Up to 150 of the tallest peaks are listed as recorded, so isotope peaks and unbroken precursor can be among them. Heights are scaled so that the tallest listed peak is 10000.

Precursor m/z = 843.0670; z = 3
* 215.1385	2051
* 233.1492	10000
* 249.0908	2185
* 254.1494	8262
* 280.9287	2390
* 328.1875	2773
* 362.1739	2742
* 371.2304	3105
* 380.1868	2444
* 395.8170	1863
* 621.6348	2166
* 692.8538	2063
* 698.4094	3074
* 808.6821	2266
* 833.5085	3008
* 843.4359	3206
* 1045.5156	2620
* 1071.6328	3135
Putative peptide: ASLVDIVYDSIWGDEENQLM(ox)TI [tentative, 60%]
Precursor neutral mass: 2526.179 Da
Marked peaks: 215.1385 y2-H2O; 233.1492 y2; 249.0908 internal-M(ox)T; 254.1494 b3-H2O; 328.1875 internal-LVD; 362.1739 y3-H2O; 371.2304 b4; 380.1868 y3; 698.4094 b7; 1045.5156 b10-H2O

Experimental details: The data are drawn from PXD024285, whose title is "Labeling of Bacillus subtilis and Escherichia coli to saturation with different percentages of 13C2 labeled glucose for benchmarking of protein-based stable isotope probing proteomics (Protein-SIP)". Organisms in this study: Escherichia coli and Bacillus subtilis subsp. subtilis 6051-HGW. Recorded for this sample: strain: ATCC 6051; material: cells; medium: Bacillus minimal medium with glucose; treatment: glucose-2-13C labeling; dose: 0% 13C2 glucose (natural abundance). Digested with trypsin. Spectra were acquired by HCD fragmentation; the instrument was Q Exactive Plus.